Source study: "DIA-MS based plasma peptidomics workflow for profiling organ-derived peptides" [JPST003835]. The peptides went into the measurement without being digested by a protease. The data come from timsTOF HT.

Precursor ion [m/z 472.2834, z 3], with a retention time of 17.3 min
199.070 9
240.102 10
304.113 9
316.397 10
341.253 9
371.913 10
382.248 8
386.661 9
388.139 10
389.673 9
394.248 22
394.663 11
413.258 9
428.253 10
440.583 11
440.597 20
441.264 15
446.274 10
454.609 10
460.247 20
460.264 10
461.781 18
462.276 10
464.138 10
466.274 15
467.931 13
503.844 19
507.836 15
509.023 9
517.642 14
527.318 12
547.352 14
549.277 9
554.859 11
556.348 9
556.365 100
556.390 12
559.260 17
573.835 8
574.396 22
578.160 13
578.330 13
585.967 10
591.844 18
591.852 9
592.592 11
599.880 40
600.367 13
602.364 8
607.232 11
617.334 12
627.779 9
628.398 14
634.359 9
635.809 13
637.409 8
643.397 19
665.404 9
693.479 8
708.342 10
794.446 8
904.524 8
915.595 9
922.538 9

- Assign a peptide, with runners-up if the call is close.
  (+42.01)-SSSPVNVKKLKVS
Probability correct: 99%
Not ruled out: none in contention

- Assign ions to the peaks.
  b2-H2O	199.070
b3	304.113
internal LKV	341.253
parent-H2O 3+	466.274
y9 2+	507.836
y10-H2O 2+	547.352
y10 2+	556.365
y5-H2O	556.390
y5	574.396
y11 2+	599.880
y12 2+	643.397
y8	915.595

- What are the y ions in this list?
  y5, y8, y9, y10, y11 and y12.